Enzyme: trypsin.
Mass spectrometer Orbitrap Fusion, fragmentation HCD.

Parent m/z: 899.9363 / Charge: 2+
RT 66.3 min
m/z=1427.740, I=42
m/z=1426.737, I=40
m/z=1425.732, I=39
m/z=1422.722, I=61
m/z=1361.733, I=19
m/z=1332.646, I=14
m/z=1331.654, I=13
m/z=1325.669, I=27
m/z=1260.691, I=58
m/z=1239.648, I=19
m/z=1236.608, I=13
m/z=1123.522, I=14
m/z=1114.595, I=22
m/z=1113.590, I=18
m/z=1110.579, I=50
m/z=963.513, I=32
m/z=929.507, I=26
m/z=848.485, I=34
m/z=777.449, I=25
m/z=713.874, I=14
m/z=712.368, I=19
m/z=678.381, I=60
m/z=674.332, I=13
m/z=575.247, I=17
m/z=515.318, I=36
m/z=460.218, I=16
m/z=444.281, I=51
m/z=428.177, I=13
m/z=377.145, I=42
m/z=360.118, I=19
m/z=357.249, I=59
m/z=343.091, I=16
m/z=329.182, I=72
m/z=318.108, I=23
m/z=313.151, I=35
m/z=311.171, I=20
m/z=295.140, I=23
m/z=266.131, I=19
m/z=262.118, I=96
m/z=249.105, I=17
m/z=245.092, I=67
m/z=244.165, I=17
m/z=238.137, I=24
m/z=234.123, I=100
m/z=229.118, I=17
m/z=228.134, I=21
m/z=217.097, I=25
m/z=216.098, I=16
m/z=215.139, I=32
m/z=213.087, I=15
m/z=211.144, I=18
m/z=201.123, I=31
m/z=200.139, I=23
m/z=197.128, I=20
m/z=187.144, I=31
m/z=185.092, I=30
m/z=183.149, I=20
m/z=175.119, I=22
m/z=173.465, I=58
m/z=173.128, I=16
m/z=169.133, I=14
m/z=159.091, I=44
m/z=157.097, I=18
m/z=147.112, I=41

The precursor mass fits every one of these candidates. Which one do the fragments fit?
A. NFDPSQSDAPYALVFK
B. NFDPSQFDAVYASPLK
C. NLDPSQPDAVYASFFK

NFDPSQFDAVYASPLK, choice B. Ion types: b and y; matched: 6 for A, 13 for B and 2 for C.

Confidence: 0.99
Ion assignments:
147.112: y1
157.097: PS-CO internal
183.149: PL-CO internal
185.092: PS internal
211.144: PL internal
213.087: DP internal
216.098: SQ internal
234.123: a2
245.092: b2-NH3
262.118: b2
295.140: PSQ-H2O internal
313.151: PSQ internal
357.249: y3
360.118: b3-NH3
377.145: b3
428.177: DPSQ internal
444.281: y4
460.218: PSQF internal
515.318: y5
575.247: PSQFD internal
678.381: y6
777.449: y7
848.485: y8
963.513: y9
1110.579: y10
1325.669: y12
1422.722: y13